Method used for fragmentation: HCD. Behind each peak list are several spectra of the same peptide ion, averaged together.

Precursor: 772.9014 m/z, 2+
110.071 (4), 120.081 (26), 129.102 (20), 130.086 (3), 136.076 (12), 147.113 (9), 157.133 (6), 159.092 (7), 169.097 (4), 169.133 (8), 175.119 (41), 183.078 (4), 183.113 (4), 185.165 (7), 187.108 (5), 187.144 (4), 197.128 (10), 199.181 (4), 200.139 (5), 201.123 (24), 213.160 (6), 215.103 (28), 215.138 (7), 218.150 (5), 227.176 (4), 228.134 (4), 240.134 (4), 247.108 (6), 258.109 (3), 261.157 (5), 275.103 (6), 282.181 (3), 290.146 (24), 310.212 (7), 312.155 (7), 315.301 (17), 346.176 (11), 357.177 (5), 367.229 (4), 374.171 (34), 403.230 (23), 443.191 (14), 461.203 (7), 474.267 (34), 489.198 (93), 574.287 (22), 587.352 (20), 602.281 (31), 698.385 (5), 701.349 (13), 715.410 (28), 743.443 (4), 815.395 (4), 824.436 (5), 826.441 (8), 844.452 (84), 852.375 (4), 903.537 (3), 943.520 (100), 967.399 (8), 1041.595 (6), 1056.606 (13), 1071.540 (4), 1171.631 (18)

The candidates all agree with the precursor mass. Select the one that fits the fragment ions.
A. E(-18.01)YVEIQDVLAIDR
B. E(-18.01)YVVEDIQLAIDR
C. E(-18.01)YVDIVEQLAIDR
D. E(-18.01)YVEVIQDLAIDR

Choice C (E(-18.01)YVDIVEQLAIDR). Counting the matched b and y ions gives 9 for A, 12 for B, 16 for C and 11 for D.

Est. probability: 99%
Matched peaks:
y1+ +R: 175.119
y2+ +D: 290.146
y3+ +I: 403.230
y4+ +A: 474.267
y5+ +L: 587.352
y6+ +Q: 715.410
y7+ +E: 844.452
y8+ +V: 943.520
y9+ +I: 1056.606
y10+ +D: 1171.631
b2+ +E(-18.01)Y: 275.103
b3+ +V: 374.171
b4+ +D: 489.198
b5+ +I: 602.281
b6+ +V: 701.349
b9+ +EQL: 1071.540
y6-NH3+: 698.385
y7-H2O+: 826.441
a2+: 247.108
a3+: 346.176
a4+: 461.203
a5+: 574.287
internal IV-CO: 185.165
internal VD-CO: 187.108
internal IV: 213.160
internal VD: 215.103
internal EQ: 258.109
internal VEQ: 357.177
imm(Y): 136.076